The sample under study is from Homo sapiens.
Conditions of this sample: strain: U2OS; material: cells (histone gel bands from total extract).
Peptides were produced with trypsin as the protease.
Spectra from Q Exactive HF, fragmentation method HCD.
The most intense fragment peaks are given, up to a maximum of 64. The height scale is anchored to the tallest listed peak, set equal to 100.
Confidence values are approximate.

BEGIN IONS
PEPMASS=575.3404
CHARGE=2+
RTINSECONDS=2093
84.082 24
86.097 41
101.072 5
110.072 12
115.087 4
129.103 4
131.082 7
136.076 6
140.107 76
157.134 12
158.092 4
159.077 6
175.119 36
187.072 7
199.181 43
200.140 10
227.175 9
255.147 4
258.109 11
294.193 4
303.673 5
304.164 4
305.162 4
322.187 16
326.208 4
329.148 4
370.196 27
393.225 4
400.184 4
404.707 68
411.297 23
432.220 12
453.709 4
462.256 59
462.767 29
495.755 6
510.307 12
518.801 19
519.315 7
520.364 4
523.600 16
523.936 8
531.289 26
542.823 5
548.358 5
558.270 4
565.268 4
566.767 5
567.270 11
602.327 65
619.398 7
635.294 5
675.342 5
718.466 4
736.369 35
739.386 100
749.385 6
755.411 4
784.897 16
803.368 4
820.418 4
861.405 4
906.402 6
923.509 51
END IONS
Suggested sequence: LIK[+56.0262]HAVQER [fairly confident, 90%]
Modified residues: propionylation on K3; Chemical formula: C51H88N16O14; Calculated mass: 1148.6666 Da; Share of listed intensity explained: 57%; Bond coverage: 8 of 8; Source protein: 116 kDa U5 small nuclear ribonucleoprotein component (EFTUD2, Q15029); Location: 242-250; Neutral mass: 1148.666 Da; Order taken from the database: none
Explained peaks:
175.119 → y1+
304.164 → y2+
432.220 → y3+
531.289 → y4+
602.327 → y5+
739.386 → y6+
370.196 → y6++
923.509 → y7+
462.256 → y7++
518.801 → y8++
227.175 → b2+
411.297 → b3+
548.358 → b4+
619.398 → b5+
718.466 → b6+
158.092 → y1-NH3+
199.181 → a2+
520.364 → a4+
258.109 → internal-QE
294.193 → internal-K[+56.0262]H-CO
322.187 → internal-K[+56.0262]H
393.225 → internal-K[+56.0262]HA
86.097 → immonium L/I
101.072 → immonium Q
110.072 → immonium H